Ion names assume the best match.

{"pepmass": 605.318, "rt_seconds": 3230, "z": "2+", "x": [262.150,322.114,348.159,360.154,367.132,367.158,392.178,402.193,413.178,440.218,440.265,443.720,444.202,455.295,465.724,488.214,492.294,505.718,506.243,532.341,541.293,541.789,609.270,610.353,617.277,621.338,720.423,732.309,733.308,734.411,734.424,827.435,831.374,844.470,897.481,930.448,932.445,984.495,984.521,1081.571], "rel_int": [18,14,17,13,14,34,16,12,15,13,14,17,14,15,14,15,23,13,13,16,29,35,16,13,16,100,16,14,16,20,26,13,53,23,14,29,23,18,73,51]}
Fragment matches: int. PSY at 348.159 | y4 at 492.294 | y9++ at 541.293 | y5 at 621.338 | y6 at 734.424 | y7 at 897.481 | y8 at 984.521 | y9 at 1081.571
Top candidate: [Carbamidomethyl]-APSYIEIFGR (confidence 85%)
Molecular formula: C56H84N14O16
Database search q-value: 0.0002
From protein: E3 ubiquitin-protein ligase UBR4 (UBR4, Q5T4S7)
Position in protein: 2364-2373

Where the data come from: Biological source: Homo sapiens. Conditions of this sample: strain: FreeStyle 293-F; material: cells; treatment: glucagon (1-29); dose: 1 µM; time: 10 min. The peptides come from proteins digested with trypsin.